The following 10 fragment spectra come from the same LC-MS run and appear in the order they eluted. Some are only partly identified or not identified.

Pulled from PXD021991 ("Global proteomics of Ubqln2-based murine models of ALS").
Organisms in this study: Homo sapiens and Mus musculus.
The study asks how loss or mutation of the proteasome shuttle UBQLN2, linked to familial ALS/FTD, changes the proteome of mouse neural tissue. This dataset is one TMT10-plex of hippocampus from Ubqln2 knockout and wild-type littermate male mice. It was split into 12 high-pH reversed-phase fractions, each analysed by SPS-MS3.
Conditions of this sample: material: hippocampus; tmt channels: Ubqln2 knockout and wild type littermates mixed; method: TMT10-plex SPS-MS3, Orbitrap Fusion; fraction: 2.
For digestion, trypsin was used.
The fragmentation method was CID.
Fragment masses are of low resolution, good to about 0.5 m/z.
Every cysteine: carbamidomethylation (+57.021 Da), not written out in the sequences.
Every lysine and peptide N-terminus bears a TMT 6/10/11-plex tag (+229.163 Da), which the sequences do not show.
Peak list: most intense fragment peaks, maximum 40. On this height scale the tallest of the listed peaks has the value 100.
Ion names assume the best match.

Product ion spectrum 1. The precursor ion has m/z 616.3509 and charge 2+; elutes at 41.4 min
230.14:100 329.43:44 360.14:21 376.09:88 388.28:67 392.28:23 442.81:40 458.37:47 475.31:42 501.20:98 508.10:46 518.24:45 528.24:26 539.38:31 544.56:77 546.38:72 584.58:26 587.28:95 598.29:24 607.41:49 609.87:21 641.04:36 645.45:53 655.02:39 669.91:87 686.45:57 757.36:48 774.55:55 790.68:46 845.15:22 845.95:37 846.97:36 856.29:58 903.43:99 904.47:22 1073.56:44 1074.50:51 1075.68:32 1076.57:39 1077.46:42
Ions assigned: none
Interpretation: none found

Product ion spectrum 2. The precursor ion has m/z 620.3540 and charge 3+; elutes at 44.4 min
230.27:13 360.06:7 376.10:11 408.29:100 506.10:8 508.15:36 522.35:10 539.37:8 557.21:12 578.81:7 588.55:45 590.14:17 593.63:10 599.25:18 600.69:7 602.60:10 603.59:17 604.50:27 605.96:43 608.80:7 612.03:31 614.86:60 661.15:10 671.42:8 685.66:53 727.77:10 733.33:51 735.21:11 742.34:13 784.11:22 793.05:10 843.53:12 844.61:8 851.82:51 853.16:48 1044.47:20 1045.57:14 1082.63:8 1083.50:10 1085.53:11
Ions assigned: none
Interpretation: no confident match

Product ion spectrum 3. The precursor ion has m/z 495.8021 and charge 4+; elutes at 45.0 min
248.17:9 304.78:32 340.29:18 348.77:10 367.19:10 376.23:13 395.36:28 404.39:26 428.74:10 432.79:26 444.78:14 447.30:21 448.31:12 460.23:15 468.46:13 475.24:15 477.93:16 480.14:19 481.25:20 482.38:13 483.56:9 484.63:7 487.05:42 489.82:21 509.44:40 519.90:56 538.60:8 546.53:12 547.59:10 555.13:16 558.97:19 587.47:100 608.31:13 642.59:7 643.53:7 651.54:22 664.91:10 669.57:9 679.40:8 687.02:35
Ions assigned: none
Interpretation: unidentified

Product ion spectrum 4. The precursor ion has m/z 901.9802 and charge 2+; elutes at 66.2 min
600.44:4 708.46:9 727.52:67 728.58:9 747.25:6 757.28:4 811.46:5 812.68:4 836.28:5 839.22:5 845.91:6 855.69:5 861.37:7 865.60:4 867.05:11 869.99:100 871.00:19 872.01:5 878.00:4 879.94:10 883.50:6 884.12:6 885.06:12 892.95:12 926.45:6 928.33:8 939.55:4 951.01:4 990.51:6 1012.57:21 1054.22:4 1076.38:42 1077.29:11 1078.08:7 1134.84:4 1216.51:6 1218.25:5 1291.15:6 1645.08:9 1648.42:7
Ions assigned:
- y6, 727.52
- y8 +PD, 939.55
- b8, 1076.38
- parent-H2O^2, 892.95
- y6 isotope, 728.58
- b8 isotope, 1077.29
Interpretation: VTESM[Oxidation]APDPLTLQR
Estimated confidence: 0.60

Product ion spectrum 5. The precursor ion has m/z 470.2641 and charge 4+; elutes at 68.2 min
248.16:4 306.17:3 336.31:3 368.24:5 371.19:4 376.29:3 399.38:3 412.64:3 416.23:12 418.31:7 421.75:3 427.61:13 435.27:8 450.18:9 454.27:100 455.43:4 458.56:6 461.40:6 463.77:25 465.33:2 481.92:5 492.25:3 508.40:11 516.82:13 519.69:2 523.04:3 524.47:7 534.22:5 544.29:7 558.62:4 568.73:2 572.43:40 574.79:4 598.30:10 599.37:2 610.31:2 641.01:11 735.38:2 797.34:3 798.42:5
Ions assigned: none
Interpretation: none found

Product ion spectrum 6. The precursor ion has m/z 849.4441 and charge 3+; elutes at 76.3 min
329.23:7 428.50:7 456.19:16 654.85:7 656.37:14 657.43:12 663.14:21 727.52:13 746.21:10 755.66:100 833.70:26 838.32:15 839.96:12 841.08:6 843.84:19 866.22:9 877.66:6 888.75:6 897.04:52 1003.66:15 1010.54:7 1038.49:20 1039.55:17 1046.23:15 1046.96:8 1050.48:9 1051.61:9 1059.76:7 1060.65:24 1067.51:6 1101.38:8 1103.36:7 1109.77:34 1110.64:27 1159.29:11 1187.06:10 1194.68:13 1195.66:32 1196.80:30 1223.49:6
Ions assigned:
- y4, 456.19
- y10, 1067.51
- y21^2, 1109.77
- b1 +V, 329.23
- b2 +V, 428.50
- b5 +NGG, 656.37
- b6 +V, 755.66
- b8 +PW, 1038.49
- b18^2, 1046.23
- b21^2 +PPS, 1187.06
- y10-NH3, 1050.48
- a6, 727.52
- a8, 1010.54
- a10, 1194.68
- y12^2 or y19-H2O^3, 663.14
Interpretation: VVNGGVPWPSPCPSPSSRPPSR
Estimated confidence: 0.90

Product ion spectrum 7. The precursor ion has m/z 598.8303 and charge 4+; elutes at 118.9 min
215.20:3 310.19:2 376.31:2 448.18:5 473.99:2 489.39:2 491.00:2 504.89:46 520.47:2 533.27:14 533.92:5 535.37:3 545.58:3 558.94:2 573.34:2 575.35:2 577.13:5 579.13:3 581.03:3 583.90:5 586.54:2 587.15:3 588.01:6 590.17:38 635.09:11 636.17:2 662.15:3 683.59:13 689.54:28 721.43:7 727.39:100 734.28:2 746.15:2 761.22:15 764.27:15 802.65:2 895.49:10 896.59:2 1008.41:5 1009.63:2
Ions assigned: none
Interpretation: no peptide assigned

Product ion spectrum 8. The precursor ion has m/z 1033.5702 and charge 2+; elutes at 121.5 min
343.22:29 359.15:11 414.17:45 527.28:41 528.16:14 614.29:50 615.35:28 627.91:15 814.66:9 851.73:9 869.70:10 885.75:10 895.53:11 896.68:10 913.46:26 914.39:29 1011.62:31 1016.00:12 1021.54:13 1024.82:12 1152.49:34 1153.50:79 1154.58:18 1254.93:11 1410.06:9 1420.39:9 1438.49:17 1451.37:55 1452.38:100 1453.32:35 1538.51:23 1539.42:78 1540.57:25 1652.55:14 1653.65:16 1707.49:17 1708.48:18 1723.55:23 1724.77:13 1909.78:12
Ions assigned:
- y10, 1153.50
- y13 +TLA, 1438.49
- b3 +FNH, 627.91
- b6 +TLA, 913.46
- y10 isotope, 1154.58
Interpretation: FNHTLAEPILRDTGPR
Estimated confidence: 0.30

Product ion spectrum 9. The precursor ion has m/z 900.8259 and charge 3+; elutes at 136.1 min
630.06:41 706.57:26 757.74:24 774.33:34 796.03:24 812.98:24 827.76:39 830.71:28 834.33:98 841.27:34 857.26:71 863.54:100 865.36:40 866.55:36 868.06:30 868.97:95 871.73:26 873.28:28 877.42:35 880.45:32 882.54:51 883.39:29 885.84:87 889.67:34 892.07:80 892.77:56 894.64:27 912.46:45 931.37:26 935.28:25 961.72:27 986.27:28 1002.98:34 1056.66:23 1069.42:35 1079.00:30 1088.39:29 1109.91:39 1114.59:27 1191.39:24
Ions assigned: none
Interpretation: unknown

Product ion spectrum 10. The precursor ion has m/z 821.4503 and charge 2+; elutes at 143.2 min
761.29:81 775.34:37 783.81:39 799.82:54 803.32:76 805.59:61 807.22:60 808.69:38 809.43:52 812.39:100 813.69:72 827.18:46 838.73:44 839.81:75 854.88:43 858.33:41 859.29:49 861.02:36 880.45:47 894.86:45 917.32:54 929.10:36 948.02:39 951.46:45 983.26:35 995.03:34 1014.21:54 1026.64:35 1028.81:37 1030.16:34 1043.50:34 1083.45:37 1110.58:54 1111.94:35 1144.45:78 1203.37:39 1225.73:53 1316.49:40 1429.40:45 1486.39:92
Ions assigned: none
Interpretation: no peptide assigned